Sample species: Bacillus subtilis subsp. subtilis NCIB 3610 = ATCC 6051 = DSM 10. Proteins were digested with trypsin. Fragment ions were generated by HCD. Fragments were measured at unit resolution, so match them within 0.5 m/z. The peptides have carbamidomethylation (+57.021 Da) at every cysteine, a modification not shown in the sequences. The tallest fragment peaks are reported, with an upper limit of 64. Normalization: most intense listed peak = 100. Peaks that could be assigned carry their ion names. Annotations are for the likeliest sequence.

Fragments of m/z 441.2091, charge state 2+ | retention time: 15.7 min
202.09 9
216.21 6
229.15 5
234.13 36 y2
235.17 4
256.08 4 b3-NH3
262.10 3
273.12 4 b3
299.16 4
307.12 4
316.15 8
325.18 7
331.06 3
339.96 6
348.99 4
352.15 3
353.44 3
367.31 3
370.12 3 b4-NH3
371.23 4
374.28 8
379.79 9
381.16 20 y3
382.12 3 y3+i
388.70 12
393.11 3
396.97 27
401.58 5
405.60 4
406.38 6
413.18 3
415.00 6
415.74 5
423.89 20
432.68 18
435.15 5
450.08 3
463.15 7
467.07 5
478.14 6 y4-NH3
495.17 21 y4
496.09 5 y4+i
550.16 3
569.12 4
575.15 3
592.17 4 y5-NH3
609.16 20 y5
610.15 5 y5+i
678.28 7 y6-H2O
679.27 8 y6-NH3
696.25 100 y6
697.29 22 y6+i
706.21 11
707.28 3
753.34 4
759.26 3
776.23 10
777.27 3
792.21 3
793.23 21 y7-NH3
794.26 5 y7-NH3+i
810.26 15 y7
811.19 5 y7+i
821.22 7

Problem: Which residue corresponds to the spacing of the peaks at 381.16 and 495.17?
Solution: Spacing 114.01 -> asparagine (N), residue mass 114.04.

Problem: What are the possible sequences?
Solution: {"ANSNNFSK": 0.99}

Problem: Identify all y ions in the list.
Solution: y2, y3, y4, y5, y6 and y7.

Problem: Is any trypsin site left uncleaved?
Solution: No missed sites.